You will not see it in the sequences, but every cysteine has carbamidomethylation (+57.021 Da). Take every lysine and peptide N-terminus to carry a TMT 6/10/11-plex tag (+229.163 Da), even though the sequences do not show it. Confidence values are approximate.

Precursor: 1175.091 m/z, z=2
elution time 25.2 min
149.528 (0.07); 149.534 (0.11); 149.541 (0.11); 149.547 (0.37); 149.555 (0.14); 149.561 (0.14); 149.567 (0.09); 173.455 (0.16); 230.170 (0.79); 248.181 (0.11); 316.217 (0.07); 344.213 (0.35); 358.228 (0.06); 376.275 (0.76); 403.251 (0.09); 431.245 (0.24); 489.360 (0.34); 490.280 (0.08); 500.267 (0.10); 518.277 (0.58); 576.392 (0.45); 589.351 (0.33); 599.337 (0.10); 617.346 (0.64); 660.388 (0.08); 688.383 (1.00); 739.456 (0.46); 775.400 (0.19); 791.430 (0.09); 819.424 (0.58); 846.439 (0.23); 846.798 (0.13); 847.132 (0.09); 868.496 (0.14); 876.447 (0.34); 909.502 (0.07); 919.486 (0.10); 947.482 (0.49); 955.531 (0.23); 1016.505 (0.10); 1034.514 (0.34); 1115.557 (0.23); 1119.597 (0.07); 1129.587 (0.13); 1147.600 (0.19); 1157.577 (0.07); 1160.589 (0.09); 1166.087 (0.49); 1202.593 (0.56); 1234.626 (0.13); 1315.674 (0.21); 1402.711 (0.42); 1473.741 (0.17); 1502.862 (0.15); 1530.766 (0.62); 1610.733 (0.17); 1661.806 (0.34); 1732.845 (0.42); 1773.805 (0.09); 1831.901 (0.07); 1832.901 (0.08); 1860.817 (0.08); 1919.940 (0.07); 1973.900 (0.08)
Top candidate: NSSVAMGASLSCSEYSLK (near certain)
Elemental formula: C93[13C]8H167N23[15N]2O34S2
Explained intensity: 84%
Source protein: Copper homeostasis protein cutC homolog (CUTC, Q9NTM9)
Position in protein: 237-254
Taxon: Homo sapiens
Assignments: {"whole tag": 230.170, "a1": 316.217, "b1": 344.213, "y1": 376.275, "a2": 403.251, "b2": 431.245, "y2": 489.360, "a3": 490.280, "b3-H2O": 500.267, "b3": 518.277, "y3": 576.392, "a4": 589.351, "b4-H2O": 599.337, "b4": 617.346, "a5": 660.388, "b5": 688.383, "y4": 739.456, "a6": 791.430, "b6": 819.424, "y5": 868.496, "b7": 876.447, "a8": 919.486, "b8": 947.482, "y6": 955.531, "b9-H2O": 1016.505, "b9": 1034.514, "y7": 1115.557, "a10": 1119.597, "b10-H2O": 1129.587, "b10": 1147.600, "precursor-H2O^2": 1166.087, "y8": 1202.593, "b11": 1234.626, "y9": 1315.674, "y10": 1402.711, "y11": 1473.741, "y12": 1530.766, "b14": 1610.733, "y13": 1661.806, "y14": 1732.845, "b15": 1773.805, "y15": 1831.901, "y15 13C": 1832.901, "b16": 1860.817, "b17": 1973.900}

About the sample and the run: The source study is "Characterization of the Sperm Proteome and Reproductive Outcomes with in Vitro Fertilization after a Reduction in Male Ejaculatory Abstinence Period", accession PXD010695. Sample organism: Homo sapiens. Sample conditions: material: sperm from semen; clinical group: normal. The protein sample was treated with trypsin for digestion. These are HCD spectra acquired on Orbitrap Fusion.